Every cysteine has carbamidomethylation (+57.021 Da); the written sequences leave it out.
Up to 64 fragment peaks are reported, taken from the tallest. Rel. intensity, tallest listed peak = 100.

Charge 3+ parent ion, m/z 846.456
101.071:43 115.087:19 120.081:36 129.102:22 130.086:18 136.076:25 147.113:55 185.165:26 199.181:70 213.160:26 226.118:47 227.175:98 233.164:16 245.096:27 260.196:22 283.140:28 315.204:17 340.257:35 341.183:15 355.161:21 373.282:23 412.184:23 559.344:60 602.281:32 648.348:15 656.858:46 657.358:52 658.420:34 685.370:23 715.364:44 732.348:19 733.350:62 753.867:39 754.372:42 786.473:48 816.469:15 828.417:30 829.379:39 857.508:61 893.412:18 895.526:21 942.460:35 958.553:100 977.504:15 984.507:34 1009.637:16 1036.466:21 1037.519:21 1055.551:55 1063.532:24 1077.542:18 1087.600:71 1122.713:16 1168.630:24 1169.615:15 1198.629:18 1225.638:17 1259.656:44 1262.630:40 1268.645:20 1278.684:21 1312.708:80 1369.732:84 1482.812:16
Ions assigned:
  147.113 y1 +K
  260.196 y2 +I
  373.282 y3 +L
  559.344 y5 +GE
  658.420 y6 +V
  786.473 y7 +Q
  857.508 y8 +A
  958.553 y9 +T
  1087.600 y10 +E
  1312.708 y12 +PQ
  656.858 y12++
  1369.732 y13 +G
  685.370 y13++
  1482.812 y14 +L
  227.175 b2 +IL
  340.257 b3 +I
  715.364 b6 +MDE
  984.507 b9 +PTA
  1055.551 b10 +A
  1168.630 b11 +L
  1225.638 b12 +G
  129.102 y1-H2O
  130.086 y1-NH3
  1198.629 y11-NH3
  648.348 y12-NH3++
  199.181 a2
  226.118 internal PQ
  283.140 internal GPQ
  341.183 internal PTAA
  355.161 internal PQE
  412.184 internal GPQE
  101.071 Q immonium
  657.358 y12++ 13C
Assignment: ILIMDEPTAALGPQETAQVGELIK (99%)
Modifications: none
Chemical formula: C112H189N27O37S
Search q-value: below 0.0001
Order taken from the database: M4-E6, P7-A9, P13-Q14, G20-E21

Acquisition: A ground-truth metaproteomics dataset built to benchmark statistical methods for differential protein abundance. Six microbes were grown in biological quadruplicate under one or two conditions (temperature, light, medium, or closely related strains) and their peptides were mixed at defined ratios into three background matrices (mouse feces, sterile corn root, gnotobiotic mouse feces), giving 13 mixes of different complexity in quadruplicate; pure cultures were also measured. The proteins were cleaved with trypsin. Spectra were acquired by HCD fragmentation; the instrument was Orbitrap Exploris 480.